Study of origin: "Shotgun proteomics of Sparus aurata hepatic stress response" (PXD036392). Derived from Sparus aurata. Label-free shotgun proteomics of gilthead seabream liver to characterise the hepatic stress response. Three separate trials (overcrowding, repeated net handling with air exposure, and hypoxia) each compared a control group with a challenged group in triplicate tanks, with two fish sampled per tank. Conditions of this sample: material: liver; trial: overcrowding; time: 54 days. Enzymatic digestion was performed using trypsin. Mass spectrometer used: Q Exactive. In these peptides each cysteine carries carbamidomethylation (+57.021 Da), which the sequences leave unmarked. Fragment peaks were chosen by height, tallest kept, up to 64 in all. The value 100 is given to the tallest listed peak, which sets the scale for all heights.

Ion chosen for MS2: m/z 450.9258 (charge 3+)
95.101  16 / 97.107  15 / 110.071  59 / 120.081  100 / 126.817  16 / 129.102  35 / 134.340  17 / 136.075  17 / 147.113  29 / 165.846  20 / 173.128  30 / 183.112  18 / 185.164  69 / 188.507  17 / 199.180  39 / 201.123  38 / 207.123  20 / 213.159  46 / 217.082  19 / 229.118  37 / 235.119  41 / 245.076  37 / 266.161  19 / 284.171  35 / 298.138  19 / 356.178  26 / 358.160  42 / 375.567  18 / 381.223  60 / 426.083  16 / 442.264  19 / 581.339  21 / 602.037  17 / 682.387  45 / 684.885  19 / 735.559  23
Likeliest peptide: VLLDEVTVTPHK (confident, 99%)
Modified residues: none
Chemical formula: C61H103N15O19
Precursor error: +0.1 ppm
Backbone bonds with an ion: 6 of 11
Organism: Sparus aurata
Precursor neutral mass: 1349.756 Da
Stretches of unproven order: V1-L2, L3-V6, V8-T9
Assignments: {"147.113": "y1", "284.171": "y2", "381.223": "y3", "581.339": "y5", "682.387": "y6", "213.159": "b2", "129.102": "y1-H2O", "266.161": "y2-H2O", "185.164": "a2", "358.160": "internal LDE", "110.071": "imm H"}